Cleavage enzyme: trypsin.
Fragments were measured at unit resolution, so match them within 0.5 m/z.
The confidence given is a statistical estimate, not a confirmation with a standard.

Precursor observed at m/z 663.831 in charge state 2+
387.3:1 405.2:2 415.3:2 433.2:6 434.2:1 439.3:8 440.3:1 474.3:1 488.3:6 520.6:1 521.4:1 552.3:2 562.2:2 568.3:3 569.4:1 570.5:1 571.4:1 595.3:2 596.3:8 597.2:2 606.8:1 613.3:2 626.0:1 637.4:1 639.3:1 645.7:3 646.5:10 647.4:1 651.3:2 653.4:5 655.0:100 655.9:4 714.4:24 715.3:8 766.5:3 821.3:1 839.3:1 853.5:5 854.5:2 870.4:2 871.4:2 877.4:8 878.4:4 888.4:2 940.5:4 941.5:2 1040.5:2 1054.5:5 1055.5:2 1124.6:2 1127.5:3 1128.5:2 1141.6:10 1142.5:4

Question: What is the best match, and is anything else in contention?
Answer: NASNSSITIYEK
Confidence in the match: 0.99
Runners-up: -

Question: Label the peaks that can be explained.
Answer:
439.3 y3
440.3 y3 M+1
653.4 y5
655.0 prec-H2O 2+
766.5 y6
853.5 y7
854.5 y7 M+1
940.5 y8
941.5 y8 M+1
1054.5 y9
1055.5 y9 M+1
1141.6 y10
1142.5 y10 M+1

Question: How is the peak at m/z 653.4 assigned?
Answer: Peak m/z 653.4 -> y5: the last 5 residues (TIYEK), charge 1+.